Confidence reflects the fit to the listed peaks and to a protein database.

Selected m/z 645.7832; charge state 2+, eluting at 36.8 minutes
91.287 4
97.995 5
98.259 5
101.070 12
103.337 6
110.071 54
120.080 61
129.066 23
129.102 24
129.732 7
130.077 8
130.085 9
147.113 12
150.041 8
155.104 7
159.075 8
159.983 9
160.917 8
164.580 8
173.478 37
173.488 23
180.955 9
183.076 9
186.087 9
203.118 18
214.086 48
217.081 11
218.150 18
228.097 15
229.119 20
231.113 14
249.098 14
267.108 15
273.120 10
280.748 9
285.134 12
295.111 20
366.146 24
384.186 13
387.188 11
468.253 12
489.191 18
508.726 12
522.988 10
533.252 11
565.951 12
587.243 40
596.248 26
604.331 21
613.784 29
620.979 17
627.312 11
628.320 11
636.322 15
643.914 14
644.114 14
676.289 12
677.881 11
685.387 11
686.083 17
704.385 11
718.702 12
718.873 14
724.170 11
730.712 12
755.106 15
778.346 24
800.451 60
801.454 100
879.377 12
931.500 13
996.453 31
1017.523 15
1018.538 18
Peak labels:
imm F	120.080
imm H	110.071
b9++	587.243
y8	996.453
parent-CH4SO++	613.784
b3	366.146
b6	778.346
b2	295.111
y2-H2O	229.119
b2-CH4SO	231.113
y3	384.186
imm Q	101.070
Interpretation: FM(ox)AFHQEHEV
Assignment confidence: very high
Matched intensity: 26%; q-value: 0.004; Protein match: SUN domain-containing protein 1 (SUN1, O94901); Taxon: Homo sapiens; Neutral mass: 1289.552 Da; Order taken from the database: F1-M2, F4-Q6, H8-E9

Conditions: Material from Homo sapiens was analysed. Recorded for this sample: run type: fraction series; strain: SK-N-MC expressing HLA-A*02:01; material: cells; health: Ewing sarcoma; treatment: interferon gamma; dose: 100 IU/mL; time: 24 h; extract: HLA class I peptides (bb7.2 immunoprecipitation); fraction: 8. The samples were not digested with a protease. Peptides were fragmented with HCD and the spectra were recorded on Orbitrap Fusion.